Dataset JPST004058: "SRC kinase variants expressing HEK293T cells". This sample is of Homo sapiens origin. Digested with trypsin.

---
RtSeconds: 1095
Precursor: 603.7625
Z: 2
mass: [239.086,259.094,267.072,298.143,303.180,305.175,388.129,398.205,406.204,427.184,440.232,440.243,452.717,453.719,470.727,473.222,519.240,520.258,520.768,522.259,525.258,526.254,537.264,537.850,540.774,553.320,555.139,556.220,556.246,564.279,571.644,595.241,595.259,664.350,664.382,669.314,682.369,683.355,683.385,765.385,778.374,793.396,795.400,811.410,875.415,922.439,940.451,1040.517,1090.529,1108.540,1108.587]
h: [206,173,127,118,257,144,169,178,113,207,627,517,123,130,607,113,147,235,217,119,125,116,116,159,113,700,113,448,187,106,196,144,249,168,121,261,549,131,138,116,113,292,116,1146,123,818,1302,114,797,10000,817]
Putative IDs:
- S(ph)VEEELHQR: secure, 99%
Modified residues: phosphorylation on S1
Chemical formula: C46H76N15O21P
Calculated monoisotopic mass: 1205.5078 Da
Share of listed intensity explained: 33%
Bonds covered: 7 of 8
From protein: Mitogen-activated protein kinase kinase kinase kinase 3 (MAP4K3, Q8IVH8)
Residues: 398-406
Organism: Homo sapiens
Measured neutral mass: 1205.510 Da
Order taken from the database: Q8-R9
Peak identities: b2 at 267.072 | b3-H3PO4 at 298.143 | y2 at 303.180 | y6++ at 406.204 | b4-H3PO4 at 427.184 | y3 at 440.232 | y7++ at 470.727 | y8++ at 520.258 | y4 at 553.320 | b5-H3PO4 at 556.220 | prec-NH3++ at 595.241 | y5-H2O at 664.350 | b6-H3PO4 at 669.314 | y5 at 682.369 | y6-H2O at 793.396 | y6 at 811.410 | y7-H2O at 922.439 | y7 at 940.451